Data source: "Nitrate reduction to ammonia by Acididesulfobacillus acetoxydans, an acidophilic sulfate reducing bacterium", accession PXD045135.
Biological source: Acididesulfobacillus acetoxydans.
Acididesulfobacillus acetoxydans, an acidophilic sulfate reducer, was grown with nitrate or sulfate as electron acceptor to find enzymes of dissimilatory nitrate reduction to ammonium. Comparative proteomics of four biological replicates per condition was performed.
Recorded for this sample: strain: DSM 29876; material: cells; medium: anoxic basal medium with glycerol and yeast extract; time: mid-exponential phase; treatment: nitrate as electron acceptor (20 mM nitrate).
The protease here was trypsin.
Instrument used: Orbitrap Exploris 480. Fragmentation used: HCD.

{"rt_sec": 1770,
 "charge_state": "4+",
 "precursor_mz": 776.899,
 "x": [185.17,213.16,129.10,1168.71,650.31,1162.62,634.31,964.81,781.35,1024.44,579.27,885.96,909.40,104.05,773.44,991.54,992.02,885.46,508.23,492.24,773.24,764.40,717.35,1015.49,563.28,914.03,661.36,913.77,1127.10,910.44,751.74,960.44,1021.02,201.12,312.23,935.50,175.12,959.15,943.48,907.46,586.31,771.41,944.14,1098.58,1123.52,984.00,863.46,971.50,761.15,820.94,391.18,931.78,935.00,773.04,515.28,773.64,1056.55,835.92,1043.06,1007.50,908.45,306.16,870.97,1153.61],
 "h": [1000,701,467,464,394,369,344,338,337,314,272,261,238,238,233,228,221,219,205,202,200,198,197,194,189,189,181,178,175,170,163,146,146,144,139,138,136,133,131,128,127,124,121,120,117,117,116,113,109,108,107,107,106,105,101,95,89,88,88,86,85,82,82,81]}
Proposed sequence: IVVAYDKTGKPITTHDLEVDGAM(ox)AAWMR
Reliability: fair
Not ruled out: IVVAYDKTGKPITTHDLEVDGAMAAWM(ox)R - speculative
Protein: Formate--tetrahydrofolate ligase (fhs, A0A8S0VVP6)
Position in protein: 243-270
Organism: Acididesulfobacillus acetoxydans
Neutral mass: 3103.567 Da
Explained peaks under the best match:
m/z 185.17: a2
m/z 213.16: b2
m/z 1162.62: b22²⁺
m/z 634.31: y5
m/z 964.81: y26³⁺
m/z 781.35: y6
m/z 1024.44: y9
m/z 909.40: y8
m/z 104.05: imm(M)
m/z 991.54: b18²⁺
m/z 492.24: y3
m/z 717.35: y6-CH4SO
m/z 1015.49: y18²⁺
m/z 563.28: y4
m/z 661.36: b6
m/z 1127.10: b21²⁺
m/z 751.74: b21³⁺
m/z 960.44: y9-CH4SO
m/z 312.23: b3
m/z 175.12: y1
m/z 1098.58: b20²⁺
m/z 1123.52: y10
m/z 391.18: y6²⁺
m/z 931.78: y25³⁺
m/z 306.16: y2
m/z 1153.61: b22-H2O²⁺